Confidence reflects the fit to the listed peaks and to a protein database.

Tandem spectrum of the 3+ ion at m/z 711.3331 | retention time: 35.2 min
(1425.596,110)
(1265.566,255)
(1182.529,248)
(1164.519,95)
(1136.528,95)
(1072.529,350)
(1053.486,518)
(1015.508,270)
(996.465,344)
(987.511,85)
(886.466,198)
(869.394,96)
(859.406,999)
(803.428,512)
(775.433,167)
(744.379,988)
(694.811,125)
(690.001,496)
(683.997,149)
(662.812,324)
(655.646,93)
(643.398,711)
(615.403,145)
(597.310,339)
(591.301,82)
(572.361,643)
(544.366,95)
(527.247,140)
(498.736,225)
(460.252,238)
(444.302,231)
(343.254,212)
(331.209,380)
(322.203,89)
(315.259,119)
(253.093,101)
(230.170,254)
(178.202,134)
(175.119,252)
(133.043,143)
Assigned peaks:
175.119 y1
331.209 y3
460.252 y4
597.310 y5
744.379 y6
859.406 y7
996.465 y8
498.736 y8++
1053.486 y9
527.247 y9++
1182.529 y10
343.254 b1
444.302 b2
572.361 b3
643.398 b4
803.428 b5
1136.528 b8
694.811 b10++
1164.519 y10-H2O
1265.566 y11-CH4SO
1425.596 y12-CH4SO
886.466 b6-CH4SO
1015.508 b7-CH4SO
1072.529 b8-CH4SO
315.259 a1
544.366 a3
615.403 a4
775.433 a5
690.001 prec-CH4SO+++
253.093 int. HD
133.043 imm C(cam)
230.170 tag ion
Best candidate: [TMT6plex]-ITQAC[Carbamidomethyl]M[Oxidation]EGHDFHEGVR
ID confidence: 99%
Next best: none close
Mods: a TMT 6/10/11-plex tag on the N-terminus, carbamidomethylation on C5 and oxidation on M6
Error: -0.2 ppm
Intensity explained: 90%
Cleavages seen: 14 of 15
From protein: 3-hydroxyisobutyryl-CoA hydrolase, mitochondrial (Hibch, Q8QZS1)
Protein positions: 331-346
Organism: Mus musculus
Precursor neutral mass: 2130.977 Da

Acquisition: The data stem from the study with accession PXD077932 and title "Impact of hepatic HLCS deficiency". Sample organism: Mus musculus. Experimental condition: run type: fraction series; material: liver; genotype: Hlcs floxed; time: 24 h fasted; tmt mix: eGFP-injected control and iCre-injected Hlcs liver knockout; fraction: 22. The protease used was trypsin. Which instrument and fragmentation? Orbitrap Fusion Lumos and HCD.